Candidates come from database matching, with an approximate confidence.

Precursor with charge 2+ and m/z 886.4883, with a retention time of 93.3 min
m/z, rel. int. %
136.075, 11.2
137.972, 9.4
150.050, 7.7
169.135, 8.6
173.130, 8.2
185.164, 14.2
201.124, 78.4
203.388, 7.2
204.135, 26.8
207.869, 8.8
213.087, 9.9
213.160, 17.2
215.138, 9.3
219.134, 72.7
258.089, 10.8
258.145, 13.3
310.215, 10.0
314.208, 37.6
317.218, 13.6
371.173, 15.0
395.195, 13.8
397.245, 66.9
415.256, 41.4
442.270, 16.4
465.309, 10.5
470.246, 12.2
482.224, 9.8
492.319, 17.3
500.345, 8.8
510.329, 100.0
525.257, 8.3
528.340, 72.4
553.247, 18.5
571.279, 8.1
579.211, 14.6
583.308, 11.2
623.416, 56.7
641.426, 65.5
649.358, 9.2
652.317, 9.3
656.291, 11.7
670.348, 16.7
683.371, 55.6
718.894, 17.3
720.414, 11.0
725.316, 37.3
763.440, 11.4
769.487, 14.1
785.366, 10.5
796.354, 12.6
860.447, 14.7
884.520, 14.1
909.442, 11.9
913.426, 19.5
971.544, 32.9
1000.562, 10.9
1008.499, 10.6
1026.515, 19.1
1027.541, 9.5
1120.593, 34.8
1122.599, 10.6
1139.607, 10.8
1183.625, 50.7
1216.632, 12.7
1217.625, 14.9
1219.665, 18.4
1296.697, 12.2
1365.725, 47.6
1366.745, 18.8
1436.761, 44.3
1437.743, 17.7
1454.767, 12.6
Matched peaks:
ion	m/z
y2 +LS	219.134
b2 +SL	201.124
b3 +L	314.208
b4 +T	415.256
b5 +L	528.340
b6 +L	641.426
b7 +Q	769.487
b8 +D	884.520
b9 +S	971.544
b11 +PD	1183.625
b12 +L	1296.697
b14 +SA	1454.767
b4-H2O	397.245
b5-H2O	510.329
b6-H2O	623.416
b13-H2O	1365.725
b14-H2O	1436.761
b14-NH3	1437.743
a2	173.130
a5	500.345
VL-CO internal	185.164
PD internal	213.087
VL internal	213.160
LT internal	215.138
SAV internal	258.145
PDLSAV internal	583.308
Proposed sequence: SLLTLLQDSPDLSAVLS (almost certain)
Monoisotopic mass: 1770.9615 Da; Error: +0.3 ppm; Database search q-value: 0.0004; Cleavage: one end was not made by the enzyme; Order not shown by the fragments: S1-L2, P10-D11, S13-A14, L16-S17

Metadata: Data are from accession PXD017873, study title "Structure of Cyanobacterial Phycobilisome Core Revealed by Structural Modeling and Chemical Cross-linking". organism=Synechocystis sp. PCC 6803 substr. GT-S. The digesting enzyme was trypsin. Measurements were performed with Q Exactive HF as the instrument.